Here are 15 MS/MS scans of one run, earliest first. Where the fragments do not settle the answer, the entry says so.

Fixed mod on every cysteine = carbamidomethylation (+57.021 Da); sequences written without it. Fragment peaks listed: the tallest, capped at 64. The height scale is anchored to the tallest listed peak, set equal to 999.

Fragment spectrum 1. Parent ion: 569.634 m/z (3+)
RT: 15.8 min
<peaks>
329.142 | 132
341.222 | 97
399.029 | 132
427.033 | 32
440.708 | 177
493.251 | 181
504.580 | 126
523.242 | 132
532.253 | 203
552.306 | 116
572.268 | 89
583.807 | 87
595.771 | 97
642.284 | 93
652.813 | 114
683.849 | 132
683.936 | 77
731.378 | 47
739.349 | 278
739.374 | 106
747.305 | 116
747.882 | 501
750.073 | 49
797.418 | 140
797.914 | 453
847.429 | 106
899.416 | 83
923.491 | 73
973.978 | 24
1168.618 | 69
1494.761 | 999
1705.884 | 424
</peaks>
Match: LVQAEKDKNEYLEK
Confidence in the match: good, 90%
Calculated mass: 1705.8887 Da
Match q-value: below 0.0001
Matched peaks: 341.222: b3, 552.306: y4, 583.807: y9++, 683.849: y11++, 739.374: y12-NH3++, 747.882: y12++, 797.418: y13++, 923.491: y7, 1494.761: y12

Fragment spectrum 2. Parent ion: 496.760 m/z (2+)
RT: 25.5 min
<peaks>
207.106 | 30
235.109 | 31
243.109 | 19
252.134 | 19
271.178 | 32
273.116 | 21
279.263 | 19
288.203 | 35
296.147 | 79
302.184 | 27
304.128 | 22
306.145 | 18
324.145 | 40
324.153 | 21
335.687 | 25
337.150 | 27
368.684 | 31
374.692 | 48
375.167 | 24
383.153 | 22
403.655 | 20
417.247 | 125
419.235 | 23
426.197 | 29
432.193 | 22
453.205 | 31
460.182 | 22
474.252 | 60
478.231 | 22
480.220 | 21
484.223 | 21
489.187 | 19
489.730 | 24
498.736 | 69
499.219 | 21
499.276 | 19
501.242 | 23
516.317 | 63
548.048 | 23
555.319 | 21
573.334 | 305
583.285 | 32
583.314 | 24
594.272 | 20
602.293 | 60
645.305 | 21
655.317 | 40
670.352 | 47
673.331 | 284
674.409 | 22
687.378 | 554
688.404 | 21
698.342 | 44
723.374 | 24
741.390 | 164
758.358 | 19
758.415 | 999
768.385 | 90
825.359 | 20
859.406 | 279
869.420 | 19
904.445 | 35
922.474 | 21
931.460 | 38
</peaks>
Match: AYANGVELR
Confidence in the match: firm, 99%
Calculated mass: 991.5087 Da
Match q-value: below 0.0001
Matched peaks: 235.109: b2, 243.109: int. ANG, 271.178: y2-NH3, 288.203: y2, 306.145: b3, 417.247: y3, 460.182: b5-NH3, 516.317: y4, 555.319: y5-H2O, 573.334: y5, 670.352: y6-NH3, 687.378: y6, 741.390: y7-NH3, 758.415: y7, 904.445: y8-NH3

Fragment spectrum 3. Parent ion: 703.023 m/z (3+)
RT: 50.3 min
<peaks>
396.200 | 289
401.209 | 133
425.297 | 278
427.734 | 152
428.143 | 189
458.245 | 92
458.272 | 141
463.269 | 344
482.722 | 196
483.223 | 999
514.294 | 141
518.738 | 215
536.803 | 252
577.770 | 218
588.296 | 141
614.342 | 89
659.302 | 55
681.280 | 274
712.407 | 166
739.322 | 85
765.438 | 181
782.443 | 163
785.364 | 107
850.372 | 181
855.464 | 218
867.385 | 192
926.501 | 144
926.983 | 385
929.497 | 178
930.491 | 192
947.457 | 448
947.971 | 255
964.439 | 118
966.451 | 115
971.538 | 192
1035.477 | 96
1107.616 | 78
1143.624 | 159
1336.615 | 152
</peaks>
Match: TIEAVKETVTAPQDFAGSDK
Confidence in the match: good, 90%
Calculated mass: 2106.0481 Da
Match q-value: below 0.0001
Matched peaks: 427.734: b8-H2O++, 482.722: y9++, 514.294: b5, 536.803: b10++, 739.322: y7, 850.372: y8-NH3, 867.385: y8, 964.439: y9, 971.538: b9, 1035.477: y10, 1143.624: b11, 1336.615: y13

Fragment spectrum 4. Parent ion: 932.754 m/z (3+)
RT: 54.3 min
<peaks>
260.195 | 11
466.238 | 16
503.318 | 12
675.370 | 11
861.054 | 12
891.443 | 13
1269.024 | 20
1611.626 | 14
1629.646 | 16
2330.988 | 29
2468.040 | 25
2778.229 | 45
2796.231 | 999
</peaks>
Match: TNIHSCDFSSESYTYISEGDKDLK
Confidence in the match: good, 90%
Calculated mass: 2795.2232 Da
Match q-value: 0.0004
Matched peaks: 260.195: y2, 466.238: b4, 503.318: y4, 675.370: y6, 861.054: y22+++, 891.443: y8, 1269.024: b22++, 1611.626: b14-H2O, 1629.646: b14, 2330.988: y20, 2468.040: y21, 2796.231: prec

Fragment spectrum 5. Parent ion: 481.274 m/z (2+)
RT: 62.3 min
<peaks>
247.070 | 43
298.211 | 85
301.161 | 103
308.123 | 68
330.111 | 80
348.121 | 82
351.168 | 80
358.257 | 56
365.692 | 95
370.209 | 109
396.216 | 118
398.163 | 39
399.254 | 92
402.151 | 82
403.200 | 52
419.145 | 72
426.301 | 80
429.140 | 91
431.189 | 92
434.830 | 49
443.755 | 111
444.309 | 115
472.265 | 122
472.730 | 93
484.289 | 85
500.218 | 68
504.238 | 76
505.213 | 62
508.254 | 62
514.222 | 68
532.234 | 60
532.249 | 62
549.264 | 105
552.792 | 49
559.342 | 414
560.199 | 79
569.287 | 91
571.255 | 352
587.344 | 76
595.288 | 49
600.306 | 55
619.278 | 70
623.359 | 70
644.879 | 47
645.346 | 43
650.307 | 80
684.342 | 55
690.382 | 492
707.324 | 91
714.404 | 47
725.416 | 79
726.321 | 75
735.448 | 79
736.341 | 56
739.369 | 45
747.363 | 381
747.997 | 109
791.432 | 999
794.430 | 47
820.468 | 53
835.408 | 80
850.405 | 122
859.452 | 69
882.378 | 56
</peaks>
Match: GLTMDALIK
Confidence in the match: good, 90%
Calculated mass: 960.5314 Da
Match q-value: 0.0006
Matched peaks: 298.211: int. ALI, 330.111: int. TMD-H2O, 348.121: int. TMD, 396.216: y7++, 403.200: b4, 443.755: y8-H2O++, 444.309: y4, 472.265: prec-H2O++, 500.218: b5-H2O, 559.342: y5, 571.255: b6-H2O, 684.342: b7-H2O, 690.382: y6, 791.432: y7

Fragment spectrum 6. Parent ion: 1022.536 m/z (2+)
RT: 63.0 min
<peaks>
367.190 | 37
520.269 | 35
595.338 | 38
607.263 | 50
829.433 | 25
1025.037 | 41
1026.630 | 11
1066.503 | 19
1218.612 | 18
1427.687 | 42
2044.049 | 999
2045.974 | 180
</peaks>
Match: KDYLVHAPYQSFAYLTK
Confidence in the match: tentative, 60%
Matched peaks: 520.269: b4, 595.338: y5, 829.433: y7, 2044.049: prec

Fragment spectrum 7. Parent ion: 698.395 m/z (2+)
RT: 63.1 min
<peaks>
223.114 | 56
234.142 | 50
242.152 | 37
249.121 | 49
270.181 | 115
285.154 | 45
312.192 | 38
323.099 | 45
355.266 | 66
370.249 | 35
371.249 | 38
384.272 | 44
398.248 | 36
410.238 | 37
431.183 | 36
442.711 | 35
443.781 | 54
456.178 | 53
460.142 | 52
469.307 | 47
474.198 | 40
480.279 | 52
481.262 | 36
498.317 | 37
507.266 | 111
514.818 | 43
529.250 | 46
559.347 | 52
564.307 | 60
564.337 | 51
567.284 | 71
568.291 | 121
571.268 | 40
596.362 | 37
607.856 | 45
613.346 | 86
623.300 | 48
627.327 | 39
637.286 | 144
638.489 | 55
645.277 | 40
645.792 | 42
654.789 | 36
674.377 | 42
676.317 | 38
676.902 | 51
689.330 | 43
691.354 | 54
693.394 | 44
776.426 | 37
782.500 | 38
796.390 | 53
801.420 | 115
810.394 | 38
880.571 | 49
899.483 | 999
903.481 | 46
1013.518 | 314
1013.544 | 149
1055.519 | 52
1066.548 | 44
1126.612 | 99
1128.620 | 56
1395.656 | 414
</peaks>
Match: GIVINPQDDLIAK
Confidence in the match: firm, 99%
Calculated mass: 1394.7769 Da
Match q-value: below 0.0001
Matched peaks: 270.181: b3, 480.279: b5-NH3, 507.266: y9++, 559.347: y5, 613.346: y11++, 674.377: y6, 899.483: y8, 1013.518: y9, 1126.612: y10

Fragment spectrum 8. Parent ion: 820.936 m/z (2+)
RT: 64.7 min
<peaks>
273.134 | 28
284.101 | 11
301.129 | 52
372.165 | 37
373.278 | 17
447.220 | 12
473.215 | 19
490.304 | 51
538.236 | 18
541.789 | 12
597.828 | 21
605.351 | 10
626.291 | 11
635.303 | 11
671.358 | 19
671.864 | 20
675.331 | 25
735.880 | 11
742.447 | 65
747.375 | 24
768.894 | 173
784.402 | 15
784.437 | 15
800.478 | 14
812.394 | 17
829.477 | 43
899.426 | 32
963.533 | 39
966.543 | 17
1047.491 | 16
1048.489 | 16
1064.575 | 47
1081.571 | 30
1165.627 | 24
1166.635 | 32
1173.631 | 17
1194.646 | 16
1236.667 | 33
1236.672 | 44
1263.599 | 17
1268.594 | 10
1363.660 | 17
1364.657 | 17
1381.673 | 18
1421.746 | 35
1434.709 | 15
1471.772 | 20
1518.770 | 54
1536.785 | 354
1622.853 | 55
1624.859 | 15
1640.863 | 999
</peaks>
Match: GIEFLDHSPGNTLIK
Confidence in the match: good, 90%
Calculated mass: 1639.8570 Da
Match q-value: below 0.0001
Matched peaks: 373.278: y3, 447.220: b4, 597.828: y11++, 626.291: b12-NH3++, 671.358: y12++, 671.864: y12++ 13C, 675.331: b6, 735.880: y13++, 742.447: y7, 784.402: a7, 812.394: b7, 829.477: y8, 899.426: b8, 966.543: y9, 1081.571: y10, 1194.646: y11, 1268.594: b12, 1363.660: b13-H2O, 1364.657: b13-NH3, 1381.673: b13, 1640.863: prec

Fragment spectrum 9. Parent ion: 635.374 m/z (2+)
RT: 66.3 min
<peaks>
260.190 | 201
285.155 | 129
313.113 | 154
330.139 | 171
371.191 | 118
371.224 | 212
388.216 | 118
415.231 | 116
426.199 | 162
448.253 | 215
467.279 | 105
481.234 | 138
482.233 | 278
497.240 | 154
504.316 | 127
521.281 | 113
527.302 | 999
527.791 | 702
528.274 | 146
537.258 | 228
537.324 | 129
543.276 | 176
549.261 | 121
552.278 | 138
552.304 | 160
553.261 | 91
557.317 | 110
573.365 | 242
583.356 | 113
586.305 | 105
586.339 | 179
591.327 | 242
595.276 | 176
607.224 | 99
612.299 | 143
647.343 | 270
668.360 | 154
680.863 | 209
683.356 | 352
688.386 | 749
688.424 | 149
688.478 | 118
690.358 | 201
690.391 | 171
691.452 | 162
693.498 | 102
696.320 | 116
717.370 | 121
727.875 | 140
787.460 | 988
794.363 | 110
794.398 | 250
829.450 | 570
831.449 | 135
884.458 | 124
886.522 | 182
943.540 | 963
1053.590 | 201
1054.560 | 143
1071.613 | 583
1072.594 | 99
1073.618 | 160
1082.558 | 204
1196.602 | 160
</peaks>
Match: VVQGVVDALELK
Confidence in the match: firm, 99%
Calculated mass: 1268.7340 Da
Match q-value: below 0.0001
Matched peaks: 285.155: int. VQG, 371.191: int. GVVD, 371.224: y3-H2O, 527.302: y10-H2O++, 527.791: y10-NH3++, 573.365: y5, 688.386: y6, 787.460: y7, 886.522: y8, 943.540: y9, 1053.590: y10-H2O, 1054.560: y10-NH3, 1071.613: y10

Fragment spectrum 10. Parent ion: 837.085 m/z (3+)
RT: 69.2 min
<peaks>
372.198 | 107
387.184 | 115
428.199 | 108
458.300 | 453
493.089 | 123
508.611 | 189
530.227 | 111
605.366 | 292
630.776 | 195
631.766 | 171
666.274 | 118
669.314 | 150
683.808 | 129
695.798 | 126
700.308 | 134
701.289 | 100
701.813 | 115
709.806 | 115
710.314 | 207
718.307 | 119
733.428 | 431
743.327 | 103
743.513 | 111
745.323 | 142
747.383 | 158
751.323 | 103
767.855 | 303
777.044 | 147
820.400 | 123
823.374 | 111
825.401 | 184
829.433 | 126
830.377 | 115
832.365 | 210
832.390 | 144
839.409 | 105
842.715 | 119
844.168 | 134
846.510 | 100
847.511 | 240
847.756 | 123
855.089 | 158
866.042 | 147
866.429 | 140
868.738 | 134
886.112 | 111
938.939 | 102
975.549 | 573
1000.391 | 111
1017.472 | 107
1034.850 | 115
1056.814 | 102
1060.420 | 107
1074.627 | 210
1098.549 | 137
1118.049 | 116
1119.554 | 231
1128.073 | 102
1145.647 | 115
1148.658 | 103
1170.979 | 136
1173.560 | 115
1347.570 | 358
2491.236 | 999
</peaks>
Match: QFAEATHSYNQSAVELQFPTIK
Confidence in the match: good, 90%
Calculated mass: 2508.2285 Da
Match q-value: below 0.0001
Matched peaks: 458.300: y4, 530.227: b5-NH3, 605.366: y5, 630.776: b11-NH3++, 709.806: b13-NH3++, 718.307: b13++, 733.428: y6, 767.855: b14++, 823.374: b15-H2O++, 832.365: b15++, 846.510: y7, 975.549: y8, 1017.472: b18-H2O++, 1074.627: y9, 1145.647: y10, 1173.560: b21-NH3++, 1347.570: b12-NH3

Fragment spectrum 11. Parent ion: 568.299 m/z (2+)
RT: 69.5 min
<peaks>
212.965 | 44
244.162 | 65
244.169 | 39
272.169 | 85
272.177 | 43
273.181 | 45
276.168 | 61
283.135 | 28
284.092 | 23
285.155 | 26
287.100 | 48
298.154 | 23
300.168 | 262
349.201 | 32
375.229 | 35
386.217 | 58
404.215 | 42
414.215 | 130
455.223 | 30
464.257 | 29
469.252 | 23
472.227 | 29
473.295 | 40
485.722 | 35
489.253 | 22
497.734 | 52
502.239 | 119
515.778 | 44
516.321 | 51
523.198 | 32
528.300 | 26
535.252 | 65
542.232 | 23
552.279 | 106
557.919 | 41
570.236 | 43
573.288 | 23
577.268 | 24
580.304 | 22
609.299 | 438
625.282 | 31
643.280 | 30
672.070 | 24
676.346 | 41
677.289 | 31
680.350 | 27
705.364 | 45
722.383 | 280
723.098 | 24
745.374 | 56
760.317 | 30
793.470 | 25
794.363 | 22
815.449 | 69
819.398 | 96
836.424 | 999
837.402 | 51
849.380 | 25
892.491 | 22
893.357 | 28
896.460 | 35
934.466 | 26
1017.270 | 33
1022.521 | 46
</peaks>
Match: LWNLGFETR
Confidence in the match: firm, 99%
Calculated mass: 1134.5822 Da
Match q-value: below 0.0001
Matched peaks: 272.177: a2, 276.168: y2, 285.155: int. NLG, 300.168: b2, 386.217: a3, 414.215: b3, 535.252: y4-NH3, 552.279: y4, 609.299: y5, 705.364: y6-NH3, 722.383: y6, 819.398: y7-NH3, 836.424: y7, 1022.521: y8

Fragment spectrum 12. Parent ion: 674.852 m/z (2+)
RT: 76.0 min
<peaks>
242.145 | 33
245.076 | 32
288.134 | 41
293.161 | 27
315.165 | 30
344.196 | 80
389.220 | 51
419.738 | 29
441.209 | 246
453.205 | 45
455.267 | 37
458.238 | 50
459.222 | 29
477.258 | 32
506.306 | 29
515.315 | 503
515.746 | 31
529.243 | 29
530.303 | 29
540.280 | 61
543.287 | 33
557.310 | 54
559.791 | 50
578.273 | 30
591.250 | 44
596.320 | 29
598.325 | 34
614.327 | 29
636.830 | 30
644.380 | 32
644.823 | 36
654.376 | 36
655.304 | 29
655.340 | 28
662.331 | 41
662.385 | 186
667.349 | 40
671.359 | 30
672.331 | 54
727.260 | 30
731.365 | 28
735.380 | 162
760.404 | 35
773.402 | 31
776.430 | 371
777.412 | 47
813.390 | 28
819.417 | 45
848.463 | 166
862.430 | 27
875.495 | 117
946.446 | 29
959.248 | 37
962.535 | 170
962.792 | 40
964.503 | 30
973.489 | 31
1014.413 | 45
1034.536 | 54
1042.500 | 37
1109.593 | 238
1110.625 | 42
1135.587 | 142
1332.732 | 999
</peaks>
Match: NVTWLNDLAFR
Confidence in the match: good, 90%
Calculated mass: 1347.6935 Da
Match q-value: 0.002
Matched peaks: 315.165: b3, 506.306: y4, 596.320: b5-H2O, 614.327: b5, 735.380: y6, 848.463: y7, 1034.536: y8, 1135.587: y9

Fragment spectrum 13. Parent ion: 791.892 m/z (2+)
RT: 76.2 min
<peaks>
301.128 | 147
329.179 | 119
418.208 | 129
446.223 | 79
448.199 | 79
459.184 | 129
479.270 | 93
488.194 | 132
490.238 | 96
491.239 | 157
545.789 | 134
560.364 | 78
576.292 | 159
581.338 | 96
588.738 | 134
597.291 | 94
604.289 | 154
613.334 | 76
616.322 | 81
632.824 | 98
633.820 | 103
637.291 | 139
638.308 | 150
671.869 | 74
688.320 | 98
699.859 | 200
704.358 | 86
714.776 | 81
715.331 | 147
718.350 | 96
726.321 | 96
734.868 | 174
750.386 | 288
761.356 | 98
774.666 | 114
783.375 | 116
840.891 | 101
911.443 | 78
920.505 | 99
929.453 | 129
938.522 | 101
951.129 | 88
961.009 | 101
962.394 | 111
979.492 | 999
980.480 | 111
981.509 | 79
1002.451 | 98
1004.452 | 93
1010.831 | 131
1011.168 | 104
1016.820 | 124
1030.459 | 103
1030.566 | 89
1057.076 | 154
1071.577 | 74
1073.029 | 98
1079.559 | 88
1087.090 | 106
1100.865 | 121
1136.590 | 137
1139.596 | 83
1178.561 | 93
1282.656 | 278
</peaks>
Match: WNFGVTQIFGSGNR
Confidence in the match: good, 90%
Calculated mass: 1581.7688 Da
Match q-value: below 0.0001
Matched peaks: 301.128: b2, 418.208: int. NFGV, 448.199: b3, 488.194: b4-NH3, 490.238: y5, 576.292: a5, 604.289: b5, 632.824: y12-H2O++, 750.386: y7, 783.375: prec-NH3++, 929.453: b8-NH3, 979.492: y9, 1282.656: y12

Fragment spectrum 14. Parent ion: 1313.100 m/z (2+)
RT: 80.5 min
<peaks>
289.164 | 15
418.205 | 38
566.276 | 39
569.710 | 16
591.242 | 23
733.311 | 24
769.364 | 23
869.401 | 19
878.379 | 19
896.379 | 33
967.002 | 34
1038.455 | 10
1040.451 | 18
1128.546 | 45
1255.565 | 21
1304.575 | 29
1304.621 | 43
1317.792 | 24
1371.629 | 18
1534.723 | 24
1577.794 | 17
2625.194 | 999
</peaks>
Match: AGGIMSSEYAAGYIQDELGFFENR
Confidence in the match: good, 90%
Calculated mass: 2624.1853 Da
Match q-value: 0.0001
Matched peaks: 289.164: y2, 418.205: y3, 733.311: b8, 769.364: y6, 878.379: b9-H2O, 896.379: b9, 1038.455: b11, 1304.575: prec-NH3++, 1371.629: b14, 2625.194: prec

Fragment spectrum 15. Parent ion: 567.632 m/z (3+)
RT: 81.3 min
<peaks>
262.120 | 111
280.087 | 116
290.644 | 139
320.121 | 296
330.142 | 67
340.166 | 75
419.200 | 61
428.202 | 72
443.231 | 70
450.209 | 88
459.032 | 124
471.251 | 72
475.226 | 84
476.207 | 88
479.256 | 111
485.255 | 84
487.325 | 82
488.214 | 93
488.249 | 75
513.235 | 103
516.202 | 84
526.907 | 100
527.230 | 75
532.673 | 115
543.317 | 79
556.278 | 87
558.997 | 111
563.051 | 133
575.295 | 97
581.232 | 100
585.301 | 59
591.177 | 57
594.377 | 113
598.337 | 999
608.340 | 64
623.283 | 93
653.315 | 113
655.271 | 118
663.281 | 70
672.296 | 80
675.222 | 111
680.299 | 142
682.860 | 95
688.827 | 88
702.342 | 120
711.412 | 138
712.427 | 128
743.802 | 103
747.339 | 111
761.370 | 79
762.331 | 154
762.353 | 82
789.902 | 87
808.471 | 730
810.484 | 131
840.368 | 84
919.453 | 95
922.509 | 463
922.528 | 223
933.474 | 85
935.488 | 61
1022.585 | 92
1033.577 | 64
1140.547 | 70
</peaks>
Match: GFDVNFVNPIIFYR
Confidence in the match: firm, 99%
Calculated mass: 1699.8722 Da
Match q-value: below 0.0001
Matched peaks: 262.120: int. NF, 320.121: b3, 419.200: b4, 475.226: int. NFVN, 485.255: y3, 516.202: b5-NH3, 598.337: y4, 663.281: b6-NH3, 680.299: b6, 682.860: y11-NH3++, 711.412: y5, 761.370: b7-H2O, 762.353: b7-NH3, 808.471: y6, 922.509: y7

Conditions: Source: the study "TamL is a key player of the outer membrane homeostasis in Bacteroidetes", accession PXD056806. Material from Flavobacterium johnsoniae was analysed. Experimental condition: medium: CYE medium. Protein digestion was performed with trypsin. Instrument used: timsTOF Pro.